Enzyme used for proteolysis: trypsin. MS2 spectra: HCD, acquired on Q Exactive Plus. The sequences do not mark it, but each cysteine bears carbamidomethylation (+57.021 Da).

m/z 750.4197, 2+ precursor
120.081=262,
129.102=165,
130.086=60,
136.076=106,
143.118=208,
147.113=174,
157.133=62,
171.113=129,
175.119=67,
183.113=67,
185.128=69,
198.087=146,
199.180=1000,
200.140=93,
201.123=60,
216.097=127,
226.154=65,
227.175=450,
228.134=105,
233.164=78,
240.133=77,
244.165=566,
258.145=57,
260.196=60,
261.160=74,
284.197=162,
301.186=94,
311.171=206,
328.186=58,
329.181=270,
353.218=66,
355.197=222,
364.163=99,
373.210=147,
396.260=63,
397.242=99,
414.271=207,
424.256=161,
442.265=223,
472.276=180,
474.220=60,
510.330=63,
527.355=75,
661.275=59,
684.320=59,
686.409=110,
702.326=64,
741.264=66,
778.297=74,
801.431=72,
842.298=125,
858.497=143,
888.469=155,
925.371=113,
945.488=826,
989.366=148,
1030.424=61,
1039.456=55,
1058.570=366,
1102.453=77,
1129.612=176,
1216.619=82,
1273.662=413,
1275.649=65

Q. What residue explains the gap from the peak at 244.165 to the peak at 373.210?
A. The residue matching the gap of 129.045 is glutamate (E), residue mass 129.043.

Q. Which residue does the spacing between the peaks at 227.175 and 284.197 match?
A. The spacing comes out at 57.022. That corresponds to glycine (G), residue mass 57.021.

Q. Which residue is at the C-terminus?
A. Lysine (K).

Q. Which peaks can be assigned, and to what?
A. [(147.113, "y1"), (244.165, "y2"), (373.210, "y3"), (472.276, "y4"), (686.409, "y6"), (801.431, "y7"), (888.469, "y8"), (945.488, "y9"), (1058.570, "y10"), (1129.612, "y11"), (1273.662, "y13"), (227.175, "b2"), (284.197, "b3"), (442.265, "b5"), (129.102, "y1-H2O"), (130.086, "y1-NH3"), (226.154, "y2-H2O"), (355.197, "y3-H2O"), (353.218, "b4-H2O"), (424.256, "b5-H2O"), (199.180, "a2"), (414.271, "a5"), (143.118, "internal LG-CO"), (157.133, "internal AL-CO"), (171.113, "internal LG"), (185.128, "internal AL"), (198.087, "internal GSA-H2O"), (216.097, "internal GSA"), (240.133, "internal LGS-H2O"), (258.145, "internal LGS"), (329.181, "internal LGSA")]

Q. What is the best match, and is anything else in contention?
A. LLGSALGSDTIVEPK (confidence 99%)